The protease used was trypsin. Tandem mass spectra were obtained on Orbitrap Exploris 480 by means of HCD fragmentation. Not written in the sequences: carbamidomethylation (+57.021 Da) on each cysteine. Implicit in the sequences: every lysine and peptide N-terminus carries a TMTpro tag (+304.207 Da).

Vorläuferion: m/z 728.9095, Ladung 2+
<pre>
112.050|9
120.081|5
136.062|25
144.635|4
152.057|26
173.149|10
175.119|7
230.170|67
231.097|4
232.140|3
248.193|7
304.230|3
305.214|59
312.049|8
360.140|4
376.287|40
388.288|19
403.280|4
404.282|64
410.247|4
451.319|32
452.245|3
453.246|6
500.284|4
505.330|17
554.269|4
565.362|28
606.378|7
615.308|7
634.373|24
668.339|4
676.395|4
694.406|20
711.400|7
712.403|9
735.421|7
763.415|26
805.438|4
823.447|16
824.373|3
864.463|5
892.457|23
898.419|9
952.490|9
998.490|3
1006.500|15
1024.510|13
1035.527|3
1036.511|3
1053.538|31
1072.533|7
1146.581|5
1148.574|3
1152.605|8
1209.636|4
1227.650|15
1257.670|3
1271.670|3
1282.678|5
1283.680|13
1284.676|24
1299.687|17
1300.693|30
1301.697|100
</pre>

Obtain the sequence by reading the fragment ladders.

The precursor is at m/z 728.9095, its charge is 2+, and its neutral mass is 1455.804 Da.

From the C-terminus, the y series, with water plus one proton (19.018) as its origin:
y1 451.319: +432.301 = K(+304.21)
y2 565.362: +114.043 = N
y3 694.406: +129.044 = E
y4 823.447: +129.041 = E
y5 952.490: +129.043 = E
y6 1053.538: +101.048 = T
Interval from the last y ion to the full peptide (MH+): 403.27 = V with the terminal +304.21

Reading the b ions from the N-terminus, with a proton (1.007) as the start:
b1 404.282: +403.275 = V with the terminal +304.21
b2 505.330: +101.048 = T
b3 634.373: +129.043 = E
b4 763.415: +129.042 = E
b5 892.457: +129.042 = E
b6 1006.500: +114.043 = N
Interval from the last b ion to the full peptide (MH+ less H2O): 432.30 = K(+304.21)

Calculated mass 1455.807 Da; matched peptide VTEEENK.

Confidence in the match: 0.99
Identified fragments:
- b1, 404.282
- tag ion, 305.214
- a1, 376.287
- y1, 451.319
- y6, 1053.538
- y2, 565.362
- b4, 763.415
- b3, 634.373
- b5, 892.457
- y3, 694.406
- b2, 505.330
- y4, 823.447
- b6, 1006.500
- y5, 952.490
- a4, 735.421
- a3, 606.378
- a5, 864.463
- y3-H2O, 676.395
- int TEE, 360.140
- y4-H2O, 805.438
- y6-NH3, 1036.511
- y6-H2O, 1035.527